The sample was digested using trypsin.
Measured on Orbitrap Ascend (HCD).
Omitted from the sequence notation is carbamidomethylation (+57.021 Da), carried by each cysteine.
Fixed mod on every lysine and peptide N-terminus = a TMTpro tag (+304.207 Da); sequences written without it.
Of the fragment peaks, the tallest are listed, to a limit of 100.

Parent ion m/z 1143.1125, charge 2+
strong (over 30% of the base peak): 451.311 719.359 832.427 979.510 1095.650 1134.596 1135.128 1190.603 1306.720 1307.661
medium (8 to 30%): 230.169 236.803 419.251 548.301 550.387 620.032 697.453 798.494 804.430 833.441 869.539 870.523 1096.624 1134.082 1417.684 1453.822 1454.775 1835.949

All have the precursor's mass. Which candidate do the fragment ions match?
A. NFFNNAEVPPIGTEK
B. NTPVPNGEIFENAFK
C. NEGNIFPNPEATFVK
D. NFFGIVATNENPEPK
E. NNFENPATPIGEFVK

Selected: C, NEGNIFPNPEATFVK. Matched b and y fragment ions: 2 for A, 2 for B, 13 for C, 2 for D and 4 for E.

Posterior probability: 0.99
Annotation: 979.510 = b6 | 451.311 = y1 | 1306.720 = y9 | 832.427 = b5 | 1095.650 = y7 | 719.359 = b4 | 1190.603 = b8 | 1134.596 = precursor-17^2 | 550.387 = y2 | 1453.822 = y10 | 798.494 = y4 | 869.539 = y5 | 697.453 = y3 | 419.251 = b1 | 548.301 = b2